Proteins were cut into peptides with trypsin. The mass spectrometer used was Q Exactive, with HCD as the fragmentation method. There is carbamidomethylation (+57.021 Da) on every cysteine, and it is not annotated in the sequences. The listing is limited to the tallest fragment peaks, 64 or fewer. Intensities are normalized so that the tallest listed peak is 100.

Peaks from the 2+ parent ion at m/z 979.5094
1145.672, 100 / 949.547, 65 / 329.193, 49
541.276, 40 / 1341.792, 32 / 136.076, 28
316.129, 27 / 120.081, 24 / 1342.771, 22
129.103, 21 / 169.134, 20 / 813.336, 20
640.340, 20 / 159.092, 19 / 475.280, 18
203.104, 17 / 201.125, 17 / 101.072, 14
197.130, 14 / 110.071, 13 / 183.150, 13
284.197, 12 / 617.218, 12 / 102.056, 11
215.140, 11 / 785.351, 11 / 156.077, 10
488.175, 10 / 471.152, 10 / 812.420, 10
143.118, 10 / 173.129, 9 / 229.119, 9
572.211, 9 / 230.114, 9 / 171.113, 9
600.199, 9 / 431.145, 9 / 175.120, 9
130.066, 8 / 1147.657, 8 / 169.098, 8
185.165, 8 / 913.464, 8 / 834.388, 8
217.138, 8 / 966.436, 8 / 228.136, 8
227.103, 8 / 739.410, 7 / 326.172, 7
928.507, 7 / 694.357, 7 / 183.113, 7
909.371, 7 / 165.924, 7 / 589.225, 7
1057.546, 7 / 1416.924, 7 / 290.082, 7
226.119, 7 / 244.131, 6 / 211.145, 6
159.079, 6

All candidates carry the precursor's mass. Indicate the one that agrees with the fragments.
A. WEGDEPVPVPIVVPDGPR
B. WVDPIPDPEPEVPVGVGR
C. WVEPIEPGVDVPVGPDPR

It's A: WEGDEPVPVPIVVPDGPR.

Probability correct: 99%
Assigned peaks: 1145.67 [y11]; 949.55 [y9]; 329.19 [y3]; 541.28 [y5]; 1341.79 [y13]; 316.13 [b2]; 169.13 [int PV-CO]; 813.34 [b7]; 640.34 [y6]; 159.09 [immonium W]; 475.28 [y9^2]; 197.13 [int PV]; 183.15 [int PI-CO]; 617.22 [b5]; 102.06 [immonium E]; 785.35 [a7]; 488.18 [b4]; 175.12 [y1]; 227.10 [int EP]; 739.41 [y7]; 326.17 [int EPV]; 589.23 [a5]; 211.15 [int PI]